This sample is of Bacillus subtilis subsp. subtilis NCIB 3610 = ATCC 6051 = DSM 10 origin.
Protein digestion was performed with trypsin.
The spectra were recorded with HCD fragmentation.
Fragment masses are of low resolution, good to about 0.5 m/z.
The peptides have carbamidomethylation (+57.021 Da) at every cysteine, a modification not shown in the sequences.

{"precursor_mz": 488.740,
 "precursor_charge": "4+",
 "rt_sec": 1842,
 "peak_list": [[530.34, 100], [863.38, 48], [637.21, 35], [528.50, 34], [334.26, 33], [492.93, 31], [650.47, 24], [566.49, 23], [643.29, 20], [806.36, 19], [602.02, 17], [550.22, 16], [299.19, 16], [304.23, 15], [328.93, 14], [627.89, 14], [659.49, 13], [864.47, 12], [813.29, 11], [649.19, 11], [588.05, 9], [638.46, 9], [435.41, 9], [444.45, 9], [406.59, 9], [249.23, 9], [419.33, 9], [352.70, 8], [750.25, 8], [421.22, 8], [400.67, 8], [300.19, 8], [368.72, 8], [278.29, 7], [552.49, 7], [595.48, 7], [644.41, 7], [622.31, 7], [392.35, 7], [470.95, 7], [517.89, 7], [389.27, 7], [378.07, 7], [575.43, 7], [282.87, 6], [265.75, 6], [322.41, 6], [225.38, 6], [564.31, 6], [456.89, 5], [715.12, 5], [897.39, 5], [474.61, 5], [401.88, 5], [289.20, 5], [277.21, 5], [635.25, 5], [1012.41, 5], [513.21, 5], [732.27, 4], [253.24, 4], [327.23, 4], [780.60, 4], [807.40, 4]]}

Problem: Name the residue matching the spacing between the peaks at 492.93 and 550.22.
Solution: The residue mass of glycine (G) is 57.02, which matches the gap of 57.29.

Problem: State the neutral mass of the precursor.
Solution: Subtract 1.00728 from the m/z and multiply the result by 4: 1950.931 Da.

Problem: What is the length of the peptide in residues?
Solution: Number of residues: 18.

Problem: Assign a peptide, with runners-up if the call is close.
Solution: APSHLEPAHDFISGSQMK [secure, 99%]

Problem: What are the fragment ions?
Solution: 278.29 y2, 352.70 b10+++, 470.95 b9++, 492.93 y4, 528.50 b10++, 550.22 y5, 566.49 y15+++ or y10-H2O++, 575.43 y10++, 602.02 b11++ or y11-H2O++, 627.89 y17+++, 635.25 b6, 637.21 y6, 649.19 b12-H2O++, 650.47 y12-H2O++, 659.49 y12++, 750.25 y7, 780.60 y14++, 897.39 y8, 1012.41 y9

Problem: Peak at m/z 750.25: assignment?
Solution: Peak at m/z 750.25, assigned y7: the last 7 residues (ISGSQMK), charge 1+.

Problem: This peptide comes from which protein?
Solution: Uncharacterized protein YuaE (yuaE, O32078), residues 81 to 98.